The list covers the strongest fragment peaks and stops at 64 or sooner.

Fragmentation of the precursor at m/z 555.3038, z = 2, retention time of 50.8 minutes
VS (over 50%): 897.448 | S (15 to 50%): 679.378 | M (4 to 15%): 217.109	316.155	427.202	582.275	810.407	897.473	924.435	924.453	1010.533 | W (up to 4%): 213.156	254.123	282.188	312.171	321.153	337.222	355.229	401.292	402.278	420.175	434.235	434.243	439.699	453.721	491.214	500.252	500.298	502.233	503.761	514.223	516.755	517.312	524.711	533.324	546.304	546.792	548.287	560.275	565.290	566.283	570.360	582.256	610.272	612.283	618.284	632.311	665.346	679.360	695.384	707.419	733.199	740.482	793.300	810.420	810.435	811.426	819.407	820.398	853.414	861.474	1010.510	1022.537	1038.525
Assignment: VISMYDIIR
How sure: 98%
Mods: none | Molecular formula: C50H84N12O14S | Theoretical neutral mass: 1108.5951 Da | Precursor mass error: -1.8 ppm | Intensity explained: 46% | Backbone bonds with an ion: 5 of 8 | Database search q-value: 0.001 | From protein: Uncharacterized protein (NEF87_002801, A0ABY6HV94) | Location: 196-204 | Protein's organism: Candidatus Lokiarchaeum | Observed mass: 1108.593 Da | Order not shown by the fragments: Y5-D6, I7-R9
Ions assigned:
401.292 y3
679.378 y5
810.420 y6
897.448 y7
1010.533 y8
213.156 b2
546.304 p-H2O++
546.792 p-NH3++

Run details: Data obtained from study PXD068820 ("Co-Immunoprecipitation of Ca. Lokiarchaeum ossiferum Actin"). The material is from Candidatus Lokiarchaeum ossiferum. Experimental condition: material: formaldehyde-crosslinked cell lysate; treatment: anti-Lokiactin antibody pull-down; extract: immunoprecipitation, on-bead digest. Digestion was done with trypsin. The instrument used was timsTOF HT.